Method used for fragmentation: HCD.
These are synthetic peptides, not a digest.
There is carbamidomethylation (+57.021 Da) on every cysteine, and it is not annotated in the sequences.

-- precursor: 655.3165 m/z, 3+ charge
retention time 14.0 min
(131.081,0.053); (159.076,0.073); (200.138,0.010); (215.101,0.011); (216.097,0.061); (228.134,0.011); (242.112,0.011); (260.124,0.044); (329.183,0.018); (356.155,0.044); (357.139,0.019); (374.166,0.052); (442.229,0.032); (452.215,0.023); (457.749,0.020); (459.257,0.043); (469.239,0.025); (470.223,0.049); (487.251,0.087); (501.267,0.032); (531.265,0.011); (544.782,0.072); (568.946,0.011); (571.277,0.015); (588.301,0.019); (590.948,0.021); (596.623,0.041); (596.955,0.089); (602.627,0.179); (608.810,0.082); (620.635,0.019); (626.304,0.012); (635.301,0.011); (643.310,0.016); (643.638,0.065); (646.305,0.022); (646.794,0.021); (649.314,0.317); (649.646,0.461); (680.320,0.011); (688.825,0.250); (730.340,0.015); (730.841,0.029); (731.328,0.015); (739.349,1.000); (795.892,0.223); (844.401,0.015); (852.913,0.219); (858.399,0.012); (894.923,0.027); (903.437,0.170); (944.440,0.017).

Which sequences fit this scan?
SATNITCQSSGQQRQAAR 99%

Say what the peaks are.
* 739.349 = y13++
* 649.646 = p-NH3+++
* 649.314 = p-H2O+++
* 688.825 = y12++
* 795.892 = y14++
* 852.913 = y15++
* 602.627 = y16+++
* 903.437 = y16++
* 487.251 = b5
* 608.810 = y11++
* 159.076 = b2
* 544.782 = y10++
* 216.097 = int. TN
* 131.081 = a2
* 374.166 = b4
* 470.223 = b5-NH3
* 356.155 = b4-H2O
* 260.124 = b3
* 459.257 = a5
* 501.267 = y9++
* 730.841 = y13-NH3++
* 894.923 = y16-NH3++
* 469.239 = b5-H2O
* 457.749 = y8++
* 588.301 = b6
* 357.139 = b4-NH3
* 329.183 = int. TNI
* 571.277 = b6-NH3
* 844.401 = y15-NH3++
* 730.340 = y13-H2O++
* 626.304 = y17+++
* 568.946 = y15+++
* 228.134 = int. NI
* 242.112 = b3-H2O
* 200.138 = int. NI-CO